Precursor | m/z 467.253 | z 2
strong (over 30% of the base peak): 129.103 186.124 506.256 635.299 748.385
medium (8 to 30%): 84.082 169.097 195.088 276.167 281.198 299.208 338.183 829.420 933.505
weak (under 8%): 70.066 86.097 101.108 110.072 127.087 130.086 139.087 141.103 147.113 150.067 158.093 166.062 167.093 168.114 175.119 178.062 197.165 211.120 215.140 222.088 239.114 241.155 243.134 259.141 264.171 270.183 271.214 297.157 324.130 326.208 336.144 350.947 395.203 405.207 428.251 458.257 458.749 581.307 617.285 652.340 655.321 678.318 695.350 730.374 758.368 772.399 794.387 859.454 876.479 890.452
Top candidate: GKLETETR
Probability: 0.99
Could also be: none found
Modified residues: none; Molecular formula: C38H68N12O15; Intensity explained: 62%; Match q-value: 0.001; Protein match: Putative 4-hydroxy-4-methyl-2-oxoglutarate aldolase (HWQ14_06315, A0A7H8UD24); Organism: Enterobacter cloacae; Order not fixed by the main ion series: none
Marked peaks:
y(1) 175.119
y(2) 276.167
y(3) 405.207
y(4) 506.256
y(5) 635.299
y(6) 748.385
y(7) 876.479
b(2) 186.124
b(3) 299.208
b(4) 428.251
y(1)-NH3 158.093
y(2)-NH3 259.141
y(5)-H2O 617.285
y(6)-H2O 730.374
y(7)-NH3 859.454
b(2)-H2O 168.114
b(2)-NH3 169.097
b(3)-H2O 281.198
a(3) 271.214
p 933.505
int(LE-CO) 215.140
int(LE) 243.134
imm(K-NH3) 84.082
imm(L/I) 86.097
imm(K) 101.108

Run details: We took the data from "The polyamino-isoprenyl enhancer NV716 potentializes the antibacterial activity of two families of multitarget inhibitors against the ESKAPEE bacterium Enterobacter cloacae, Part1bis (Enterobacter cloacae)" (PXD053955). Species: Enterobacter cloacae. Proteolysis: trypsin. The instrument in this experiment was Q Exactive Plus. Multiply charged fragments may be listed at their singly charged m/z, since the data were charge-deconvoluted.